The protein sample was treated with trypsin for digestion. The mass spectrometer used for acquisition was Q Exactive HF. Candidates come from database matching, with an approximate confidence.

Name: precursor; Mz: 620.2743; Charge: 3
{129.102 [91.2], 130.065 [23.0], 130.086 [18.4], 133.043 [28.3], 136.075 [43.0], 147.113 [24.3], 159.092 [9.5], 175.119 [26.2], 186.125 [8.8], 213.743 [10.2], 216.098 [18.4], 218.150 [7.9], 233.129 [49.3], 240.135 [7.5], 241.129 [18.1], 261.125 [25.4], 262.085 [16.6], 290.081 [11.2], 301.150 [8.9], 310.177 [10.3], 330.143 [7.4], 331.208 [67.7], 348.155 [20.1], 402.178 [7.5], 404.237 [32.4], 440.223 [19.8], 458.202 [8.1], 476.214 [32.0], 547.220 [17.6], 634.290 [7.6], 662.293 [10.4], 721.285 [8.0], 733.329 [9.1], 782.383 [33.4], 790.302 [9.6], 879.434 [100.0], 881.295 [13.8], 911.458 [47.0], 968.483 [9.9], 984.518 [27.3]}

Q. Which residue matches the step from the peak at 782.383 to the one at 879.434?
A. The gap is 97.051, which matches proline (P), residue mass 97.053.

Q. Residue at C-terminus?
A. K, lysine.

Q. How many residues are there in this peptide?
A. A total of 15 residues.

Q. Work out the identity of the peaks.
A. 147.11 y1 | 218.15 y2 | 404.24 y3 | 782.38 y6 | 879.43 y7 | 440.22 y7++ | 290.08 b2 | 547.22 b4 | 721.29 b6 | 129.10 y1-H2O | 130.09 y1-NH3 | 133.04 a1 | 262.09 a2 | 216.10 internal-SQ | 233.13 internal-PY-CO | 261.13 internal-PY | 330.14 internal-PYS-H2O | 348.16 internal-PYS | 402.18 internal-SQW | 476.21 internal-PYSQ | 662.29 internal-PYSQW | 733.33 internal-PYSQWA | 136.08 imm Y | 159.09 imm W

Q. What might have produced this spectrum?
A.
#1 C(cam)EKESSC(cam)VPYSQWAK (0.99)

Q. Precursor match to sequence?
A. Theoretical m/z 620.2748; mass error -0.8 ppm.

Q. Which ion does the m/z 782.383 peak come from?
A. Ion: y6. m/z: 782.383. Corresponds to the last 6 residues (YSQWAK), charge 1+.

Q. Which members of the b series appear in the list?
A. b2, b4 and b6.

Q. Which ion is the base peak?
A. For m/z 879.434, the assignment is y7: the last 7 residues (PYSQWAK), charge 1+.